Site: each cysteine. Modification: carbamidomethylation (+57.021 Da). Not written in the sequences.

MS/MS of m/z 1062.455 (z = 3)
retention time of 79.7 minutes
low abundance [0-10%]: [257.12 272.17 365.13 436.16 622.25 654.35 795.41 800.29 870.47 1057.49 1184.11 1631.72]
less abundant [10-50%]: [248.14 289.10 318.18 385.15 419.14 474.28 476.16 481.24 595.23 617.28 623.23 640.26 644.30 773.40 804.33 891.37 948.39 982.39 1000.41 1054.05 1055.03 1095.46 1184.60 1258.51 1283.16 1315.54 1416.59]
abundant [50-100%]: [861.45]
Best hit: QFCGFCSLGNQQQTLTGYFGSCYYNGK (99%)
Calculated mass: 3184.3477 Da
Explained intensity: 55%
Bond coverage: 14 of 26
Source protein: Uncharacterized protein (DPMN_176532, A0A9D4E9N2)
Protein positions: 980-1006
Species: Dreissena polymorpha
Measured neutral mass: 3184.343 Da
Labelled peaks: {"318.18": "y3", "481.24": "y4", "644.30": "y5", "804.33": "y6", "891.37": "y7", "948.39": "y8", "1095.46": "y9", "1258.51": "y10", "1315.54": "y11", "1416.59": "y12", "436.16": "b3", "640.26": "b5", "800.29": "b6", "1000.41": "b8", "419.14": "b3-NH3", "476.16": "b4-NH3", "622.25": "b5-H2O", "623.23": "b5-NH3", "982.39": "b8-H2O", "248.14": "a2", "257.12": "internal QQ", "365.13": "internal FCG"}

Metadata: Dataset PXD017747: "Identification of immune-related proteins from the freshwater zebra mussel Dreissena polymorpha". The sample derives from Dreissena polymorpha. Cleaved with trypsin. Source instrument: Q Exactive HF.